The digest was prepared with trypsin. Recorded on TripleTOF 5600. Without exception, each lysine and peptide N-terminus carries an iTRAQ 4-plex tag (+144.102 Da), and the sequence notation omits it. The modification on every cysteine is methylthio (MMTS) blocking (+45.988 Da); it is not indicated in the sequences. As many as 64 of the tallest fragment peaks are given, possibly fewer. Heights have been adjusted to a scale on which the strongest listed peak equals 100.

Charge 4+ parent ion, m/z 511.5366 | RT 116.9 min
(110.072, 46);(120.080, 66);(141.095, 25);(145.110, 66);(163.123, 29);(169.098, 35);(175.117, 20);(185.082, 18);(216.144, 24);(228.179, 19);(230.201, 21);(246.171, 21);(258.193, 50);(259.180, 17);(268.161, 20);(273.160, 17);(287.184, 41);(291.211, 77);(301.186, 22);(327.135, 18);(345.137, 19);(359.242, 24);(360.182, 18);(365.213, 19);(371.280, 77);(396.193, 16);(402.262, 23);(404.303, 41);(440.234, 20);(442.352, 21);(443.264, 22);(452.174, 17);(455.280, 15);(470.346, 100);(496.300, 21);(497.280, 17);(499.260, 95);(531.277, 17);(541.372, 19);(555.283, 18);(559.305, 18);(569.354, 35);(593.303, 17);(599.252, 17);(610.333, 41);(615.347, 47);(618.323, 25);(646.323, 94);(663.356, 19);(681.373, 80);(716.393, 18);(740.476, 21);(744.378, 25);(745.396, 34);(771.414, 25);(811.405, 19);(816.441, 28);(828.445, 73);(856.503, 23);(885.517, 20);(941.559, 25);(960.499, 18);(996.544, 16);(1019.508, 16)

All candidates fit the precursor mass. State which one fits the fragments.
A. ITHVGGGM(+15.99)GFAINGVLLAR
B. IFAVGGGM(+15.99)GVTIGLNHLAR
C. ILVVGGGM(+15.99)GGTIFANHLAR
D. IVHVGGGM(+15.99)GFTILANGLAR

C, peptide ILVVGGGM(+15.99)GGTIFANHLAR. Counting the matched b and y ions gives 4 for A, 5 for B, 10 for C and 3 for D.

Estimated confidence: almost certain, 99%
Annotation:
| m/z | ion |
|---|---|
| 110.072 | immonium H |
| 120.080 | immonium F |
| 145.110 | intact tag |
| 175.117 | y1 |
| 230.201 | a1 |
| 258.193 | b1 |
| 359.242 | y3 |
| 371.280 | b2 |
| 442.352 | a3 |
| 470.346 | b3 |
| 496.300 | y4 |
| 610.333 | y5 |
| 681.373 | y6 |
| 740.476 | b7 |
| 811.405 | y7-NH3 |
| 828.445 | y7 |